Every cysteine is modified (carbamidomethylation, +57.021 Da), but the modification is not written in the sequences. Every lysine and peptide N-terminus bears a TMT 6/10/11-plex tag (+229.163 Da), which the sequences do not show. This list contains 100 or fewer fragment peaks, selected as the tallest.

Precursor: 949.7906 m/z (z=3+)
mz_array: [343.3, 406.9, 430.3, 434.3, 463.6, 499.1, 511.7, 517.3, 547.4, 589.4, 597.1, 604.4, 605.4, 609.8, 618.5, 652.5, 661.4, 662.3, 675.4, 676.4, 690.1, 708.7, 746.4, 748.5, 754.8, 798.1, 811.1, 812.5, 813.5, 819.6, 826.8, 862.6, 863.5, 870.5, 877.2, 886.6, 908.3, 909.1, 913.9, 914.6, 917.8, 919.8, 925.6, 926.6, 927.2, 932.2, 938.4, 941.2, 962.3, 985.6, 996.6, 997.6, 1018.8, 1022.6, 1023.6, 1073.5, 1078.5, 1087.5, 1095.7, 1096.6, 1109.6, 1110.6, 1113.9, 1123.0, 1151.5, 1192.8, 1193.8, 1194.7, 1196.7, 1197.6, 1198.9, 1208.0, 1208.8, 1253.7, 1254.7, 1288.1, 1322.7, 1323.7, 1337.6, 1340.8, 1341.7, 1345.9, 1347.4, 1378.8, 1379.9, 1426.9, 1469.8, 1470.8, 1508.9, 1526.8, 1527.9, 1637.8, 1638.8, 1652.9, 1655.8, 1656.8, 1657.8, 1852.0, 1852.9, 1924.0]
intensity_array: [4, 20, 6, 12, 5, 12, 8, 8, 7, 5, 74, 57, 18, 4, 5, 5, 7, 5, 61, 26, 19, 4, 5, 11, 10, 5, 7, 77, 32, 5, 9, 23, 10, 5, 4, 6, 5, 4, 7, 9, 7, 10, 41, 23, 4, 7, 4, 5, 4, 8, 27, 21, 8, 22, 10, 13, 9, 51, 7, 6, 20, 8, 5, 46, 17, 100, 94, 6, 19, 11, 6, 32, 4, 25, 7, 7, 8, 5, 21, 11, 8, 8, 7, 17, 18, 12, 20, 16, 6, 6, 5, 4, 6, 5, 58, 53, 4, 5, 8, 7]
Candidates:
  LSSSGSNCSSGSEGEPVALHAGICVR [very high]
PTMs: only the fixed ones | Theoretical neutral mass: 2846.3490 Da | Mass error: +0.3 ppm | Intensity explained: 81% | Bond coverage: 21 of 25 | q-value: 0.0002 | From protein: Ubiquitin carboxyl-terminal hydrolase 24 (USP24, Q9UPU5) | Position in protein: 1370-1395 | Organism: Homo sapiens | Neutral mass: 2846.350 Da | Residues whose order the peaks leave open: S4-S6, A21-G22, C24-V25
Fragment ions: 1192.8 y11 | 1193.8 y11 iso1 | 812.5 y7 | 597.1 y11++ | 675.4 y6 | 1655.8 b15 | 604.4 y5 or b4 | 1656.8 b15 iso1 | 1087.5 b20++ | 1123.0 y22++ or b21++ | 925.6 y8 | 1208.0 b23++ | 813.5 y7 iso1 | 996.6 y9 | 676.4 y6 iso1 | 1253.7 b11 | 862.6 b7 | 1022.6 b8 | 997.6 y9 iso1 | 1337.6 b25++ | 1469.8 b13 | 1109.6 b9 | 406.9 y7++ | 1196.7 b10 | 690.1 y13++ | 1379.9 y13 iso1 | 1151.5 b22++ | 1378.8 y13 | 1470.8 b13 iso1 | 499.1 y9++ | 434.3 y3 | 1340.8 b12 | 1197.6 b10 iso1 | 748.5 b6 | 863.5 b7 iso1 | 1023.6 b8 iso1 | 754.8 y14++ | 826.8 y16++ | 1341.7 b12 iso1 | 1018.8 b19++ | 517.3 b3 | 1110.6 b9 iso1 | 1322.7 b12-H2O | 1254.7 b11 iso1 | 547.4 y4 | 1095.7 y10 | 1526.8 b14 | 430.3 b2 | 1638.8 b15-NH3 | 1096.6 y10 iso1 | 1852.0 b17 | 819.6 b15-H2O++ | 1527.9 b14 iso1 | 798.1 y15++ | 1637.8 b15-H2O | 343.3 b1 | 877.2 b16++

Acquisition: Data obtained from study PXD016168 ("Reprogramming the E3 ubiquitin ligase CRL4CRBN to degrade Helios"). The sample was sourced from Homo sapiens. Sample details: run type: fraction series; strain: Jurkat; material: cells; health: T-cell acute lymphoblastic leukemia cell line; time: 4 hours; tmt channels: vehicle (DMSO) x3, ALV1 1 µM, ALV2 1 µM; fraction: 18. The digest was prepared with trypsin. Mass spectrometer: Orbitrap Fusion Lumos. Fragmentation method: CID. Fragment m/z values are accurate only to about 0.5.